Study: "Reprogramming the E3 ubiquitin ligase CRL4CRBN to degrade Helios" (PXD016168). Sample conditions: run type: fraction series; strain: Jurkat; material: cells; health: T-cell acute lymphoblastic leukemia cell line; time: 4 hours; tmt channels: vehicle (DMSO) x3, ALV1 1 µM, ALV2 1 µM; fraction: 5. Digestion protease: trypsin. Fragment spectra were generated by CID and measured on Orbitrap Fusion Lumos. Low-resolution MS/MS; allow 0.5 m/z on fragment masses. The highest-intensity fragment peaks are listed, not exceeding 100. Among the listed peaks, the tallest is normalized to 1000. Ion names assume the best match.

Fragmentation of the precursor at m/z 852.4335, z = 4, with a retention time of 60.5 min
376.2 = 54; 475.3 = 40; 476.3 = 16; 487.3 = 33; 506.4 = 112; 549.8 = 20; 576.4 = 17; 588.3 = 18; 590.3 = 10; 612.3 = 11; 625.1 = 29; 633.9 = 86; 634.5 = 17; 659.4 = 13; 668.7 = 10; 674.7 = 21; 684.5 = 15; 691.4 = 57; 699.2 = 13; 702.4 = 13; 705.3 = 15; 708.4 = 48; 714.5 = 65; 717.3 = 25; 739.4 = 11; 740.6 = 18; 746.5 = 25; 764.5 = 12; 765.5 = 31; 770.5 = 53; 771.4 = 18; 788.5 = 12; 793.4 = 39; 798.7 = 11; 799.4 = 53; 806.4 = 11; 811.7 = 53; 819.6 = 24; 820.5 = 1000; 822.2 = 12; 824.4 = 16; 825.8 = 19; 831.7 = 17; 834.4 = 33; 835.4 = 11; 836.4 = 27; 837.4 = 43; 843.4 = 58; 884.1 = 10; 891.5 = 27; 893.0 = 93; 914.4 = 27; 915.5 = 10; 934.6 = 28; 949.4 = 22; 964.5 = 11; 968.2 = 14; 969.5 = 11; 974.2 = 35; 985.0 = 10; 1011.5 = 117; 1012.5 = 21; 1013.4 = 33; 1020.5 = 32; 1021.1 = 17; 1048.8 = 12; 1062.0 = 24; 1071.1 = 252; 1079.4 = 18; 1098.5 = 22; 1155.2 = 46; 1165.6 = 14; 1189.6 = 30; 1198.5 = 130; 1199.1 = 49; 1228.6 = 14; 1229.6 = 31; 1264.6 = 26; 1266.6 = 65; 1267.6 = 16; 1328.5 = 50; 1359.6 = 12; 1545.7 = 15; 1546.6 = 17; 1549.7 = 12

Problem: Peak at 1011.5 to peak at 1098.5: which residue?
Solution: Observed difference: 87.0. Matching residue: serine (S). Residue mass: 87.0.

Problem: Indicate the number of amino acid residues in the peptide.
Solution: Its length is 33 residues.

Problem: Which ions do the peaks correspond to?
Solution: 1071.1 is b20++ or y23-H2O++, 1198.5 is b23++, 1011.5 is y10, 506.4 is y10++, 893.0 is b16++, 633.9 is y13++, 1266.6 is y13, 799.4 is y8-H2O, 1155.2 is b22++, 487.3 is y4, 1020.5 is b19++, 765.5 is b13++, 1189.6 is b23-H2O++, 914.4 is y9, 746.5 is y7, 717.3 is b5, 1062.0 is b20-H2O++, 1098.5 is y11, 1012.5 is y10 iso1, 1267.6 is y13 iso1, 915.5 is y9 iso1

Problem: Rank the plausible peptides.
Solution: [TMT6plex]-VESGDPSLHPPPSPGTPSATPASPPASATPSQR
Assignment confidence: 0.99

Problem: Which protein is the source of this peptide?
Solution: Taperin (TPRN, Q4KMQ1), residues 252 to 284.

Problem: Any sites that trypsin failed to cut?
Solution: No missed sites.